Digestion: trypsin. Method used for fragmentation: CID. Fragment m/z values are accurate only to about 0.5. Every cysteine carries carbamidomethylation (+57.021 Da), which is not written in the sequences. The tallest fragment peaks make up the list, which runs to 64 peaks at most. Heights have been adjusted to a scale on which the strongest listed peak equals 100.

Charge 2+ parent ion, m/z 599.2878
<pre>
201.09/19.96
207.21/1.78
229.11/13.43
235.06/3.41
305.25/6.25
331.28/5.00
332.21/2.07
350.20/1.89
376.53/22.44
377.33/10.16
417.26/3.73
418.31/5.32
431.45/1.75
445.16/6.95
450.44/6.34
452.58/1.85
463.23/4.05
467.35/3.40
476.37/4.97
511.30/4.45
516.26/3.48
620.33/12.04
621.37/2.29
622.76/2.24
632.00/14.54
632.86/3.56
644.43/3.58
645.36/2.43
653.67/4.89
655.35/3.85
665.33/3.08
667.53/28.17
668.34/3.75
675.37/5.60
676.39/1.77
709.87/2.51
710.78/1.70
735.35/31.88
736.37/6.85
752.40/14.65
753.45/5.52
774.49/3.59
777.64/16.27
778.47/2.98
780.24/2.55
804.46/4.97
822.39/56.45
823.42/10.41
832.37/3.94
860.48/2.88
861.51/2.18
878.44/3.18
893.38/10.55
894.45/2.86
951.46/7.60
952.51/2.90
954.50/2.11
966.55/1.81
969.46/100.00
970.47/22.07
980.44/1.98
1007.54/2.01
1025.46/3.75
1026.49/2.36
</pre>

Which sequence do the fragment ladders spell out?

For the precursor at m/z 599.2878 in charge state 2+, the neutral mass is 1196.561 Da.

The y series goes from the C-terminus, and its starting value is water plus a proton (19.018):
y 305.25: +286.23 = an unread stretch
y 418.31: +113.06 = L/I
y 620.33: +202.02 = a mass that would fit A + M, or D + S, or T + T
y 735.35: +115.02 = D
y 822.39: +87.04 = S
y 969.46: +147.07 = F
End of the y ladder to MH+: 228.11 = a mass that would fit D + L/I, or E + V, or M + P, or N + N

b ions, from the N-terminus, starting at a proton (1.007):
b2 229.11: +228.10 = a mass that would fit D + L/I, or E + V, or M + P, or N + N
b4 463.23: +234.12 = a mass that would fit A + Y, or F + S, or H + P, or M(+15.99) + S
b6 665.33: +202.10 = a mass that would fit A + M, or D + S, or T + T
b7 780.24: +114.91 = D
b8 893.38: +113.14 = L/I
b9 980.44: +87.06 = S
End of the b ladder to MH+ - H2O: 199.12 = a mass that would fit A + K/Q

Joining the ladders at b 665.33 and y 620.33: 87.08 = S

Combined: [gap 228.10]FSDSDLS[gap 199.12]. These steps give only the mass of each gap. Mass does not tell L from I, so L stands for either.

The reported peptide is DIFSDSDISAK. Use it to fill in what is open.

228.10: DI, 228.111 by calculation
199.12: AK, 199.132 by calculation
Total: 1196.556 Da calculated, 1196.561 Da from the precursor.

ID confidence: 99%
Annotation: 201.09 a2 or y2-NH3; 229.11 b2; 305.25 y3; 418.31 y4; 445.16 b4-H2O; 463.23 b4; 516.26 y5-NH3; 620.33 y6; 621.37 y6 isotope; 665.33 b6; 735.35 y7; 736.37 y7 isotope; 752.40 a7; 780.24 b7; 804.46 y8-H2O; 822.39 y8; 823.42 y8 isotope; 893.38 b8; 894.45 b8 isotope; 951.46 y9-H2O; 969.46 y9; 970.47 y9 isotope; 980.44 b9